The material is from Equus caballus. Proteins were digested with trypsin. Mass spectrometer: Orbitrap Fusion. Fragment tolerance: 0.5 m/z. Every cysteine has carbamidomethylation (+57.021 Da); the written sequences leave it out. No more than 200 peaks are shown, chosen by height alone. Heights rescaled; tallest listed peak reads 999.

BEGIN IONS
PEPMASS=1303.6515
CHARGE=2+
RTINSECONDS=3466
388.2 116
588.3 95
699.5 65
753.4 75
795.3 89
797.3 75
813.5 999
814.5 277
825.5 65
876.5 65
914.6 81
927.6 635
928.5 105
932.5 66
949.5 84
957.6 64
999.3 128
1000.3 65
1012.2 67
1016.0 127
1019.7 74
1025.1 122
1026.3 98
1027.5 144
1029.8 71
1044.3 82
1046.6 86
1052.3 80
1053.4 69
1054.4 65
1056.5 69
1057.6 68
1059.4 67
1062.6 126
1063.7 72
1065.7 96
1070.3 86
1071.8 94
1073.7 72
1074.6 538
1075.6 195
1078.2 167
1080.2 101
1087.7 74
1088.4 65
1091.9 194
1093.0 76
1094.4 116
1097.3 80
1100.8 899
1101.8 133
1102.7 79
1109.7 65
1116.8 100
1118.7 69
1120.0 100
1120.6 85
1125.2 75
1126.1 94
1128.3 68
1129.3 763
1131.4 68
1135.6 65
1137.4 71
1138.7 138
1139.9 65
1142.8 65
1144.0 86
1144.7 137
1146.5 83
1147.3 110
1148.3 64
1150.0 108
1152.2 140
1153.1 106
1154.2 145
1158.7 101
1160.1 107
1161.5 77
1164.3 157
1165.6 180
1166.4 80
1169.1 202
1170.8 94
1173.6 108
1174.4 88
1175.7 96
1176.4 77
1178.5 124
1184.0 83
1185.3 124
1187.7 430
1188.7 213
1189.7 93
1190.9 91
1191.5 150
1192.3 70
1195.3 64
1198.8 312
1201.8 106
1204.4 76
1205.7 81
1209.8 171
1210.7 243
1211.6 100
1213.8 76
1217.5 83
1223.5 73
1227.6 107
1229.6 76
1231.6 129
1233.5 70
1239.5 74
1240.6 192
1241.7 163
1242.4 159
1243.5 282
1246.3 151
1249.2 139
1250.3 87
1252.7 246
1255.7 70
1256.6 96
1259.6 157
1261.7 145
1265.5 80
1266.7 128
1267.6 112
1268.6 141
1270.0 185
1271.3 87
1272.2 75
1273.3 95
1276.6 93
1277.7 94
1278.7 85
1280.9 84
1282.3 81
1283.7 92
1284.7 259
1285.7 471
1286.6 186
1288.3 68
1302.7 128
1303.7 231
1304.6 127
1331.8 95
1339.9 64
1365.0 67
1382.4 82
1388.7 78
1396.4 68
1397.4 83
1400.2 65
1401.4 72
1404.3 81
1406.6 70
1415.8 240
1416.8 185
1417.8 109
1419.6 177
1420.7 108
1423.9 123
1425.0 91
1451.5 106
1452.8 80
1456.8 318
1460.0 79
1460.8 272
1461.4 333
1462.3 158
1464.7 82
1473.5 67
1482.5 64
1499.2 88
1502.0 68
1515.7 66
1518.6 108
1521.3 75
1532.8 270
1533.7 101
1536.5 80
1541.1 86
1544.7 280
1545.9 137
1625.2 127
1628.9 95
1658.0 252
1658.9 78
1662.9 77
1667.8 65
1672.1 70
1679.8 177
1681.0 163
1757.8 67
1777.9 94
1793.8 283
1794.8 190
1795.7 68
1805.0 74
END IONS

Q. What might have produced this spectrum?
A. DAYGPPSNFLEIDIFNPQTVGVGR (99%)

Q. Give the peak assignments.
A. y4 388.2 | y6 588.3 | y8 813.5 | y8 13C 814.5 | y9 927.6 | y9 13C 928.5 | b9-NH3 932.5 | b9 949.5 | b10 1062.6 | b10 13C 1063.7 | y10 1074.6 | y10 13C 1075.6 | y20 2+ 1100.8 | y21 2+ 1129.3 | b11-H2O 1173.6 | y11 1187.7 | y11 13C 1188.7 | b11 1191.5 | y22 2+ 1210.7 | y23 2+ 1246.3 | y12-H2O 1284.7 | y12-NH3 1285.7 | y13 1415.8 | y13 13C 1416.8 | b13 1419.6 | b13 13C 1420.7 | b14-NH3 1515.7 | b14 1532.8 | b14 13C 1533.7 | y15 1658.0 | y15 13C 1658.9 | b15 1679.8 | b16 1793.8 | b16 13C 1794.8 | y16 1805.0

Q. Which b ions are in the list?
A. b9, b10, b11, b13, b14, b15 and b16.

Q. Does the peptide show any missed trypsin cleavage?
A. No, none.

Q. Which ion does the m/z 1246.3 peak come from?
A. At m/z 1246.3: y23 2+, corresponding to the last 23 residues (AYGPPSNFLEIDIFNPQTVGVGR), charge 2+.

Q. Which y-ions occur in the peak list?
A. y4, y6, y8, y9, y10, y11, y13, y15, y16, y20, y21, y22 and y23.